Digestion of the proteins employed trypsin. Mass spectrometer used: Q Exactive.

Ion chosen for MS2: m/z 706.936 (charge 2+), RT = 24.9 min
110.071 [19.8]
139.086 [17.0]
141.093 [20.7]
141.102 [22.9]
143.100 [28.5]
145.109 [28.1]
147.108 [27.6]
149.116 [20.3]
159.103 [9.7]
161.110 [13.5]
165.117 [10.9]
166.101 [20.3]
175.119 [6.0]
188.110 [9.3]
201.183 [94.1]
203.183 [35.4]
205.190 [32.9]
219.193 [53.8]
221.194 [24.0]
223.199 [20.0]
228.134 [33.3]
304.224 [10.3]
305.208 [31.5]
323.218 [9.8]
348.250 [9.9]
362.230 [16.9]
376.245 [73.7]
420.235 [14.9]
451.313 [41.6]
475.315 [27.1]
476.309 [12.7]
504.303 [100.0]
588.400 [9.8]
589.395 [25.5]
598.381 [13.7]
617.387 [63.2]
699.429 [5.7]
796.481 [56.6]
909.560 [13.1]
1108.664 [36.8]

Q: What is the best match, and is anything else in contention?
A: (itraq8)-AQLPTFK(itraq8) (99%)

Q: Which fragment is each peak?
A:
m/z 451.313: y_1
m/z 598.381: y_2
m/z 699.429: y_3
m/z 796.481: y_4
m/z 909.560: y_5
m/z 376.245: b_1
m/z 504.303: b_2
m/z 617.387: b_3
m/z 348.250: a_1
m/z 476.309: a_2
m/z 589.395: a_3
m/z 305.208: tag ion